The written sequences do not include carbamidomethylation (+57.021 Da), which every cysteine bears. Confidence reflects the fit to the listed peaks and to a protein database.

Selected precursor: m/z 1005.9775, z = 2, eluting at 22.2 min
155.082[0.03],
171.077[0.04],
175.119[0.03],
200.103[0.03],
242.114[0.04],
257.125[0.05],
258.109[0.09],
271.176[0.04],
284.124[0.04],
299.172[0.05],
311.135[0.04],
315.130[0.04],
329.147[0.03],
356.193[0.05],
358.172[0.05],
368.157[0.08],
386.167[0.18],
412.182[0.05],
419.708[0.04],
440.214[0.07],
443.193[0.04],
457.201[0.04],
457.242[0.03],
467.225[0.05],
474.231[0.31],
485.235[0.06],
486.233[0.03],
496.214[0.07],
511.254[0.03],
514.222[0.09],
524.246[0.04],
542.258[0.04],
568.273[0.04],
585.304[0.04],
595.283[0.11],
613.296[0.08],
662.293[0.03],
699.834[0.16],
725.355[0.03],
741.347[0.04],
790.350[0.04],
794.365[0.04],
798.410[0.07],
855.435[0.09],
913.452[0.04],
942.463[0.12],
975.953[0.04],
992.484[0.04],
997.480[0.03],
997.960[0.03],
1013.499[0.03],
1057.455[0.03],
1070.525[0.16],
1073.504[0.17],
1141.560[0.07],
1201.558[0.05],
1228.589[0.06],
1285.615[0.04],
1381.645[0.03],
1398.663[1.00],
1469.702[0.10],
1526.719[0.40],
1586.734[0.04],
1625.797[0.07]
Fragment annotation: 155.082 -> int(GP), 171.077 -> int(P[+15.9949]G), 175.119 -> y1, 200.103 -> int(AGA), 242.114 -> int(GAP[+15.9949]), 258.109 -> b3, 299.172 -> int(AGAV), 315.130 -> b4, 329.147 -> int(EAGA), 358.172 -> a5, 368.157 -> b5-H2O, 386.167 -> b5, 457.201 -> y4-NH3, 457.242 -> a6, 467.225 -> b6-H2O, 474.231 -> y4, 485.235 -> b6, 524.246 -> b7-H2O, 542.258 -> b7, 585.304 -> a8, 595.283 -> b8-H2O, 613.296 -> b8, 699.834 -> y16^2, 798.410 -> y8, 855.435 -> y9, 942.463 -> y10, 1013.499 -> y11, 1070.525 -> y12, 1141.560 -> y13, 1228.589 -> y14, 1285.615 -> y15, 1381.645 -> y16-NH3, 1398.663 -> y16, 1469.702 -> y17, 1526.719 -> y18, 1625.797 -> y19
Call: GEAGAVGAP[+15.9949]GSAGASGPGGLP[+15.9949]GER
Posterior probability: 0.75
Precursor neutral mass: 2009.940 Da

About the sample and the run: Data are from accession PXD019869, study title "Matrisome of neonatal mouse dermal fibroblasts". The sample analysed here came from Mus musculus. Fibroblast-derived ECM decellularized (Triton X-100, ammonium hydroxide), solubilized in 8 M urea/DTT, deglycosylated, Lys-C/trypsin digested; nanoLC C18 120-min gradient, Orbitrap Velos Pro, data-dependent top-10 HCD. Experimental condition: material: extracellular matrix deposited by neonatal dermal fibroblasts; genotype: wild type; extract: decellularized matrix, urea solubilized, deglycosylated, Lys-C/trypsin digest. The protein sample was treated with trypsin for digestion. These spectra were measured on LTQ Orbitrap Velos.